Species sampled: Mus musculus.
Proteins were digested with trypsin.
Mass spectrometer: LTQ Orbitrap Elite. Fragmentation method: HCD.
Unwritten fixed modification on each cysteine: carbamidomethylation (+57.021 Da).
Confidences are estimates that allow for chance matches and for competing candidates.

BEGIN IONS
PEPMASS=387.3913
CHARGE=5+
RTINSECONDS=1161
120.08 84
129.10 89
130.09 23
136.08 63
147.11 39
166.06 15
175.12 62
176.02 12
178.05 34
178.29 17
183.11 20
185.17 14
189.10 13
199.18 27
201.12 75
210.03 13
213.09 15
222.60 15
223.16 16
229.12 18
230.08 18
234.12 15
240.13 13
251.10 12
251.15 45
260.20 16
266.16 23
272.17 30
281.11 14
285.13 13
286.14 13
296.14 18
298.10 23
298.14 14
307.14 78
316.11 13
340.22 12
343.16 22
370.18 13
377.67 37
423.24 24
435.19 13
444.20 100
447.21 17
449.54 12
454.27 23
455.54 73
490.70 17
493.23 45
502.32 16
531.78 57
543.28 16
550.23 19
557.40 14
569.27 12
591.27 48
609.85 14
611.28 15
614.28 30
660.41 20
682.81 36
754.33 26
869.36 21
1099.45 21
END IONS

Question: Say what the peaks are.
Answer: immonium F 120.08, y1-H2O 129.10, y1-NH3 130.09, immonium Y 136.08, y1 147.11, int DL-CO 201.12, y3(2+) 222.60, int LH-CO 223.16, int DL 229.12, int ND 230.08, int LH 251.15, int HK 266.16, int FH 285.13, y4(2+) 296.14, int HC 298.10, y2 307.14, b3 343.16, y5(2+) 377.67, y6(2+) 435.19, y3 444.20, y10(3+) 455.54, y7-H2O(2+) 490.70, y11(3+) 493.23, y8(2+) 550.23, y13(3+) 569.27, y4 591.27, y9(2+) 614.28, y10(2+) 682.81, y5 754.33, y6 869.36, y8 1099.45

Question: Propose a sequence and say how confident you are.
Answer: LNDLLHKTEDYFHCK [high, 99%]

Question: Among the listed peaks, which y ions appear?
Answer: y1, y2, y3, y4, y5, y6, y8, y9, y10, y11 and y13.

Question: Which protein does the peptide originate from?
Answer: Tudor domain-containing protein 7 (Tdrd7, Q8K1H1), residues 667 to 681.